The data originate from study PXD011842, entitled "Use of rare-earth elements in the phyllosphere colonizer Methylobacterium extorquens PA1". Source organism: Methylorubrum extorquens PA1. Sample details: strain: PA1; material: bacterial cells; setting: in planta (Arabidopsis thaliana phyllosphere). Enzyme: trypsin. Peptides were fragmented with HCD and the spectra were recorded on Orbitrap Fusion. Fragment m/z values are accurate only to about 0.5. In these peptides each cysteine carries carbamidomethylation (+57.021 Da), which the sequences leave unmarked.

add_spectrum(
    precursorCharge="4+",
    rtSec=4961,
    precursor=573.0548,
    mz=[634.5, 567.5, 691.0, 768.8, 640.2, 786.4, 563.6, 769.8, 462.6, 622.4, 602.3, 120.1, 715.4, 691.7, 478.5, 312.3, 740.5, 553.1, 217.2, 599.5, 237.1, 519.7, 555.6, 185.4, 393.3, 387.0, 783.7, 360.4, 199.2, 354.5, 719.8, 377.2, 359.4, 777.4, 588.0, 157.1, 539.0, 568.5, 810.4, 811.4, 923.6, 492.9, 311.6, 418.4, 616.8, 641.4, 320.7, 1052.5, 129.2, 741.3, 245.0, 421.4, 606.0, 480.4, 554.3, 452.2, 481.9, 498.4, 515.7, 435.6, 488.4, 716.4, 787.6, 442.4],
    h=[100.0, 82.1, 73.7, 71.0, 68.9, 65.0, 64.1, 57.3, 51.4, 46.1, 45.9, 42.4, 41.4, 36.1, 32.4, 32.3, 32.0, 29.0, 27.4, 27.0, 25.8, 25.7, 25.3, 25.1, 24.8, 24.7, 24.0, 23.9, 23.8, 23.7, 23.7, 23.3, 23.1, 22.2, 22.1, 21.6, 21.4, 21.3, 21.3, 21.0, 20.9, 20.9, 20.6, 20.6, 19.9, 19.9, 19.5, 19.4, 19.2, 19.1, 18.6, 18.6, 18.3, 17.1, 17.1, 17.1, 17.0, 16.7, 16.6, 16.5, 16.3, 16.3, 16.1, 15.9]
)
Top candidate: HVAMNSLGVLACIHALGADLAR
Probability: 0.99
PTMs: only the fixed ones
Elemental formula: C98H165N31O28S2
Theoretical neutral mass: 2288.1882 Da
Error: +0.8 ppm
Share of listed intensity explained: 39%
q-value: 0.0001
Protein match: UDP-N-acetylmuramoyl-tripeptide--D-alanyl-D-alanine ligase (murF, A0AAX3WEB3)
Protein positions: 295-316
Species: Methylorubrum extorquens
Observed mass: 2288.190 Da
Peak assignments: y12^2 = 634.5; y13^2 = 691.0; y15^2 = 768.8; b6 = 640.2; y8 = 786.4; b16^3 = 563.6; y6 = 602.3; y7 = 715.4; y14^2 = 740.5; b5 = 553.1; b2 = 237.1; b7^2 = 377.2; y1-H2O = 157.1; b8 = 810.4; y9 = 923.6; b6^2 = 320.7; y7 13C = 716.4; y8 13C = 787.6